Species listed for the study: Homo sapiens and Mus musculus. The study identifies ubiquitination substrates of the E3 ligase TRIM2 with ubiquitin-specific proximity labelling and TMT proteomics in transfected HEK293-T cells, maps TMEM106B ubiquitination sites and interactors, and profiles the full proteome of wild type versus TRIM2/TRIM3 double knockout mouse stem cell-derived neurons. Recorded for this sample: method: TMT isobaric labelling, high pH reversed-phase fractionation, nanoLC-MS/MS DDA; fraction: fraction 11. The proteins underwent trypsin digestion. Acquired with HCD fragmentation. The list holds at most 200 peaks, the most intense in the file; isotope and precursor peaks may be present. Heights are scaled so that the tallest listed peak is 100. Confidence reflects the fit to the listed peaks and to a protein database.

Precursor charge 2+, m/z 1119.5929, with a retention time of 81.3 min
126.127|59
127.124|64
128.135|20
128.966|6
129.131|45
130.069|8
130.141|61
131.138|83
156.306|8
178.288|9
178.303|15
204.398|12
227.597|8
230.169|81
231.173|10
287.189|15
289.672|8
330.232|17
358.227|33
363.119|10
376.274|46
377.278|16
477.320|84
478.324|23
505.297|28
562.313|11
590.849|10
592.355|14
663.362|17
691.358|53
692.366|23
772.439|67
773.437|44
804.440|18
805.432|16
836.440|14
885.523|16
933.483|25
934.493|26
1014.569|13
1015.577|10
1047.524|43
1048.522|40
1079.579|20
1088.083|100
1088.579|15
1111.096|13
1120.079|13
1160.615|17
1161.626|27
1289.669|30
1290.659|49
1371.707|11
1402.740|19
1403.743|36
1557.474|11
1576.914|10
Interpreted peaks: 126.13 is tag reporter, 127.12 is tag reporter, 128.14 is tag reporter, 129.13 is tag reporter, 130.14 is tag reporter, 131.14 is tag reporter, 230.17 is tag ion, 231.17 is tag ion M+1, 287.19 is b_1, 330.23 is a_2, 358.23 is b_2, 376.27 is y_1, 377.28 is y_1 M+1, 477.32 is y_2, 478.32 is y_2 M+1, 505.30 is b_3, 562.31 is b_4, 592.36 is y_3, 663.36 is a_5, 691.36 is b_5, 692.37 is b_5 M+1, 772.44 is y_5-64, 773.44 is y_5-64 M+1, 804.44 is b_6, 836.44 is y_5, 885.52 is y_6-64, 933.48 is b_7, 934.49 is b_7 M+1, 1014.57 is y_7-64, 1015.58 is y_7-64 M+1, 1047.52 is b_8, 1048.52 is b_8 M+1, 1111.10 is precursor-17(2+), 1160.62 is b_9, 1289.67 is b_10, 1402.74 is b_11
Proposed sequence: (+229.16)-GAFGEIENIELPM(+15.99)DTK(+229.16) (confidence 95%)
Mods: a TMT 6/10/11-plex tag on the N-terminus, oxidation on M13 and a TMT 6/10/11-plex tag on K16
Formula: C93[13C]8H162N20[15N]2O32S
Matched intensity: 75%
Observed mass: 2237.171 Da
Peptide ends: one end was not made by the enzyme
Residues the ladder does not order: P12-M13